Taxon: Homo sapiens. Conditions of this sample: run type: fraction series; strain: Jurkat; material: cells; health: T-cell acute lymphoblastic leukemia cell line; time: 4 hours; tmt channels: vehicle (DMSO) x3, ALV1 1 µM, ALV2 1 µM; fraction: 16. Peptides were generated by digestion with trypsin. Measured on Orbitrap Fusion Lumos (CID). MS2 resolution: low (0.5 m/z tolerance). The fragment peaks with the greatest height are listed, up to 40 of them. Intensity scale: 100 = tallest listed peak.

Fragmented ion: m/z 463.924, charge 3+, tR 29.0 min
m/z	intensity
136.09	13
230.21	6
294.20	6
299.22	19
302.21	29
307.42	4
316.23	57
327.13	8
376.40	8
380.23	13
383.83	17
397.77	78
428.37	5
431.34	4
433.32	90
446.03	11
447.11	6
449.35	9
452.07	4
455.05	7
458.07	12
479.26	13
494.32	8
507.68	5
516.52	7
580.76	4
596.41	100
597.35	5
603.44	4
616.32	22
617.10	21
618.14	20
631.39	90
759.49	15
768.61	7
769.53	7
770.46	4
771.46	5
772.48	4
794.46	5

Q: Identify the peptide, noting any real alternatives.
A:
#1 (tmt)-YTHYYGK(tmt) (0.99)

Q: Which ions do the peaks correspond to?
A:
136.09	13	immonium Y
230.21	6	unassigned
294.20	6	unassigned
299.22	19	unassigned
302.21	29	unassigned
307.42	4	unassigned
316.23	57	b3++
327.13	8	unassigned
376.40	8	y1
380.23	13	y4++
383.83	17	unassigned
397.77	78	b4++
428.37	5	unassigned
431.34	4	unassigned
433.32	90	y2
446.03	11	unassigned
447.11	6	unassigned
449.35	9	unassigned
452.07	4	unassigned
455.05	7	unassigned
458.07	12	precursor-H2O+++
479.26	13	b5++
494.32	8	b2
507.68	5	unassigned
516.52	7	unassigned
580.76	4	unassigned
596.41	100	y3
597.35	5	y3 isotope
603.44	4	a3
616.32	22	unassigned
617.10	21	unassigned
618.14	20	unassigned
631.39	90	b3
759.49	15	y4
768.61	7	unassigned
769.53	7	unassigned
770.46	4	unassigned
771.46	5	unassigned
772.48	4	unassigned
794.46	5	b4